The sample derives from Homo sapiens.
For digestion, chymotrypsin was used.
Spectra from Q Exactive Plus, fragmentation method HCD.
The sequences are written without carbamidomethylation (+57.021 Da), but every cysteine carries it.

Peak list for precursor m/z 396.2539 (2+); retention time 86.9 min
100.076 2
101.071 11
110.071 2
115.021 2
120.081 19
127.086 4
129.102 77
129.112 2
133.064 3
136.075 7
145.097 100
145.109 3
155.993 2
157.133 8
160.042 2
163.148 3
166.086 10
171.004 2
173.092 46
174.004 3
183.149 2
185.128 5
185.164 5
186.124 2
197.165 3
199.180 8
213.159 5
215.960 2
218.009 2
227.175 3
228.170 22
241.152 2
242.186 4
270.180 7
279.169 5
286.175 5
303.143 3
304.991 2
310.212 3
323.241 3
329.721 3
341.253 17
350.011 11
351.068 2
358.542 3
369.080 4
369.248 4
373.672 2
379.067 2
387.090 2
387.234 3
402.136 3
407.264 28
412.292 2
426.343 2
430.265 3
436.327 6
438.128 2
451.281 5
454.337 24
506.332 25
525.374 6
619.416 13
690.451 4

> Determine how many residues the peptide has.
Its length is 7 residues.

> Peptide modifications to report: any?
None to report.

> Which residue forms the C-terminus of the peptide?
That is phenylalanine (F).

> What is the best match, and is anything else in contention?
1. TAIVKLF	0.99

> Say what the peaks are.
F immonium 120.08, a(2) 145.10, internal AI-CO 157.13, y(1) 166.09, b(2) 173.09, internal AI 185.13, internal IV-CO 185.16, internal IV 213.16, internal VK 228.17, internal KL 242.19, y(2) 279.17, b(3) 286.18, y(5) 2+ 310.21, internal IVK 341.25, y(3) 407.26, internal AIVK 412.29, internal IVKL 454.34, y(4) 506.33, y(5) 619.42, y(6) 690.45

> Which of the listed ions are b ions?
b2 and b3.

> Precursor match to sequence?
Referenced to the computed m/z of 396.2549, the error is -2.6 ppm.

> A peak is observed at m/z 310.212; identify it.
At m/z 310.212 the ion is y(5) 2+, which denotes the last 5 residues (IVKLF), charge 2+.

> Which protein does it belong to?
AP-1 complex subunit beta-1 (AP1B1, Q10567), residues 486 to 492; it is shared, with other genes numbering 1.